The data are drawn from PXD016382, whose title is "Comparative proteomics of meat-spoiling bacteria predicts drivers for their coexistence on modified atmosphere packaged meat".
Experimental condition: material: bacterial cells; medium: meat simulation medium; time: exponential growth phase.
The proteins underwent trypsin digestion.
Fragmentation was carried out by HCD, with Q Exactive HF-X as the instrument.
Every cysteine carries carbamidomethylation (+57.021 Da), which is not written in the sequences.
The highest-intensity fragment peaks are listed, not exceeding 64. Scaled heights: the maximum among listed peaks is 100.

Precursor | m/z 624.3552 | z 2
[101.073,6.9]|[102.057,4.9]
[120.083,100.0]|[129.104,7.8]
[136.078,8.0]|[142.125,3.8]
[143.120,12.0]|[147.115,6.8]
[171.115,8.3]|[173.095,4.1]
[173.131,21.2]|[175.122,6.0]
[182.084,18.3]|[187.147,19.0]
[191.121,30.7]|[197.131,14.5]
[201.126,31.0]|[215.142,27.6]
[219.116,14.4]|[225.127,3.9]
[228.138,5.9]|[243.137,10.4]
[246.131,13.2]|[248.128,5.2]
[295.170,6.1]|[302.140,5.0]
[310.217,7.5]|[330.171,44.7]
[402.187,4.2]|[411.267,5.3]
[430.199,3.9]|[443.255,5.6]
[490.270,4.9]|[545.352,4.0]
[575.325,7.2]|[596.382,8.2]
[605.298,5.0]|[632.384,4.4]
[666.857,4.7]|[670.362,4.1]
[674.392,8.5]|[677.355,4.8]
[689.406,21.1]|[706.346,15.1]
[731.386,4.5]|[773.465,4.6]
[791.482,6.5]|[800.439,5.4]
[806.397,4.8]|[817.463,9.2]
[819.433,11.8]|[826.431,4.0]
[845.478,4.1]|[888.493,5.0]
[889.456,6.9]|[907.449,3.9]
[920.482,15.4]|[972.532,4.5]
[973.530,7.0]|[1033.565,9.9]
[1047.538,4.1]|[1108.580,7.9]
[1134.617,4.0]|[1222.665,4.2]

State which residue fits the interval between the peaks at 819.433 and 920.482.
Subtraction gives 101.049, which matches the residue mass of threonine (T) (101.048).

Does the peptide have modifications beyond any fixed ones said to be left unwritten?
No modifications to list.

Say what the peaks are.
147.115: y1 +K; 490.270: y5; 605.298: y6 +D; 706.346: y7 +T; 819.433: y8 +L; 920.482: y9 +T; 1033.565: y10 +L; 1134.617: y11 +T; 215.142: b2 +IT; 129.104: y1-18; 197.131: b2-18; 310.217: b3-18; 411.267: b4-18; 187.147: a2; 330.171: int LTD

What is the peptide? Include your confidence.
ITLTLTDANTGK [99%]